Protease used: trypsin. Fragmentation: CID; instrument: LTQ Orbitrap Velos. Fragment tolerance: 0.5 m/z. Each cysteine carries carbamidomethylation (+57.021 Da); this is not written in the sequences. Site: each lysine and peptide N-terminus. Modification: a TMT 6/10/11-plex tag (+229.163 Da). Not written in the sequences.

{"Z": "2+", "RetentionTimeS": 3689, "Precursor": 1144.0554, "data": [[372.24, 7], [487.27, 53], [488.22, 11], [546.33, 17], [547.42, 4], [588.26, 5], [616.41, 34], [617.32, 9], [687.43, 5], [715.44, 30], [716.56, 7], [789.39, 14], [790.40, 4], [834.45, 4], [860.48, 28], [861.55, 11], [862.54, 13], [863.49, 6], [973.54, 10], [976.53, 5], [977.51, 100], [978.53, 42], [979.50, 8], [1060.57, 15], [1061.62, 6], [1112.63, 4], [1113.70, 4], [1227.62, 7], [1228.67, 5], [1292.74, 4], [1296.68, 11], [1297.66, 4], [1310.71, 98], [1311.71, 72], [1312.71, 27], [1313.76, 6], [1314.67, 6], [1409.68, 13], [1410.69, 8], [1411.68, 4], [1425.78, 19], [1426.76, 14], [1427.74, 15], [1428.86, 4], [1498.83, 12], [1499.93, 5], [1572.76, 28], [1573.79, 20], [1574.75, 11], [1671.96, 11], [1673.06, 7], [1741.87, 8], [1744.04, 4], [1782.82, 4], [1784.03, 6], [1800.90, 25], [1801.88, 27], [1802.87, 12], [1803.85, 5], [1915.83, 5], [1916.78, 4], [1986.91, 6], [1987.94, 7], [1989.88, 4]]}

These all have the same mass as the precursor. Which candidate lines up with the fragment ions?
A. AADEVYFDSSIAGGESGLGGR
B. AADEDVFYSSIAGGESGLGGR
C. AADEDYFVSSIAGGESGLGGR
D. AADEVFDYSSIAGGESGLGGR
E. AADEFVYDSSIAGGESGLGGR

D fits best. b and y ions matched: 20 for A, 19 for B, 17 for C, 23 for D and 19 for E.

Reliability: firm
Peak labels:
977.51	b7
1310.71	y14
1311.71	y14 isotope
487.27	b3 or y11++
978.53	b7 isotope
616.41	b4
715.44	b5
1572.76	y16
860.48	y10
1801.88	y18 isotope
1800.90	y18
1573.79	y16 isotope
1425.78	y15
546.33	y6
1060.57	y12
1427.74	b11
1426.76	y15 isotope
789.39	y9
1409.68	b11-H2O
862.54	b6
1498.83	b12
1296.68	b10-H2O
1671.96	y17
861.55	y10 isotope
973.54	y11
617.32	b4 isotope
1410.69	b11-H2O isotope
1741.87	b15
372.24	b2
1987.94	y20 isotope
1673.06	y17 isotope
716.56	b5 isotope
1227.62	b9
1061.62	y12 isotope
1314.67	b10
1986.91	y20
863.49	b6 isotope
687.43	a5
1228.67	b9 isotope
588.26	a4
1499.93	b12 isotope
1915.83	y19
1782.82	y18-H2O
790.40	y9 isotope
1112.63	a8
1292.74	y14-H2O
834.45	a6
1428.86	b11 isotope
547.42	y6 isotope
1916.78	y19 isotope